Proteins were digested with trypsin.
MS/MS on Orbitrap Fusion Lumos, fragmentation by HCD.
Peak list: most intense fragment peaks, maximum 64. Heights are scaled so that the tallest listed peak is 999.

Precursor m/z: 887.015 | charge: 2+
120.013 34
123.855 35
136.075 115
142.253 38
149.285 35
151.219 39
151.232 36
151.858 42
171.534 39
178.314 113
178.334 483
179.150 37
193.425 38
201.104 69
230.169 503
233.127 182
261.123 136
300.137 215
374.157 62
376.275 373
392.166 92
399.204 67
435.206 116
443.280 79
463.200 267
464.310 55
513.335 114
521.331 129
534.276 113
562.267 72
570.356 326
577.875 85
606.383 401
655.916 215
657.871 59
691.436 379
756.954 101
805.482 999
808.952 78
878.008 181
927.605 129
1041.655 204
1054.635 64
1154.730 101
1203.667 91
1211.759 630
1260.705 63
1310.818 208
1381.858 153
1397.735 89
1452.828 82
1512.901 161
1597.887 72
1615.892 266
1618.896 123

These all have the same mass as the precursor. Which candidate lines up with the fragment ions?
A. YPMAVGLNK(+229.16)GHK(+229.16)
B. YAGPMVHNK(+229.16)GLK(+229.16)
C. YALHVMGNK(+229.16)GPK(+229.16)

Answer: A (YPMAVGLNK(+229.16)GHK(+229.16)). In terms of matched b and y ions, the counts are 23 for A, 5 for B and 3 for C.

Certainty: 99%
Identified fragments:
376.28	y1+
513.34	y2+
570.36	y3+
927.61	y4+
1041.66	y5+
1154.73	y6+
577.88	y6++
1211.76	y7+
606.38	y7++
1310.82	y8+
655.92	y8++
1381.86	y9+
691.44	y9++
1512.90	y10+
756.95	y10++
805.48	y11++
261.12	b2+
392.17	b3+
463.20	b4+
562.27	b5+
1203.67	b9+
1260.71	b10+
1397.74	b11+
374.16	b3-H2O+
233.13	a2+
435.21	a4+
534.28	a5+
878.01	p-H2O++
300.14	internal-PMA
399.20	internal-PMAV
136.08	imm Y
230.17	intact tag